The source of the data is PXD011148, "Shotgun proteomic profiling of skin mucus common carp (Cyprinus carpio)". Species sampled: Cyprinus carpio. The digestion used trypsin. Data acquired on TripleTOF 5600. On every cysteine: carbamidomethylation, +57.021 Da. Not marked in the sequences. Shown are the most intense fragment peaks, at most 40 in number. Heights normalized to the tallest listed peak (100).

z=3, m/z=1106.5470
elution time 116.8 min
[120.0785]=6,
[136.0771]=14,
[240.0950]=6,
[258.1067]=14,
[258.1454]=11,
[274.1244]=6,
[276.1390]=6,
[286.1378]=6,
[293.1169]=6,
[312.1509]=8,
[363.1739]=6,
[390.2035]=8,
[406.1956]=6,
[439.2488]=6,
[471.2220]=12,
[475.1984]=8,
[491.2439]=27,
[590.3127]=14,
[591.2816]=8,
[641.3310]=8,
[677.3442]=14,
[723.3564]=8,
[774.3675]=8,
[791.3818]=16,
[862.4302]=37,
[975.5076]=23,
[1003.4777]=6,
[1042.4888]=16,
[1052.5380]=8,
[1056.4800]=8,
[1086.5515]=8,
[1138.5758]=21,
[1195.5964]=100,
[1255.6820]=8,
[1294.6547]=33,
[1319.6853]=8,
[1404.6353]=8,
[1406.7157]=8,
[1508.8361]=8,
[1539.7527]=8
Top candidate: GLDDNQDGKVSFQEYLTLVGYLANSVSEQK (highly likely)
PTMs: none; Monoisotopic mass: 3316.6099 Da; Error: +2.8 ppm; Share of listed intensity explained: 73%; Bonds covered: 12 of 29; Neutral mass: 3316.619 Da; Order not shown by the fragments: G1-D3, D4-V10, S11-Q13, E14-L18, S27-K30
Fragment matches:
1195.5964 y11+
862.4302 y8+
1294.6547 y12+
491.2439 y4+
975.5076 y9+
1138.5758 y10+
791.3818 y7+
1042.4888 b10+
258.1067 int(QE)
136.0771 immonium Y
590.3127 y5+
677.3442 y6+
258.1454 a3+
774.3675 y7-NH3+
1086.5515 y19-NH3++
1404.6353 b13+
1003.4777 b18-H2O++
120.0785 immonium F
240.0950 int(QE-H2O)
286.1378 b3+
406.1956 int(EYL)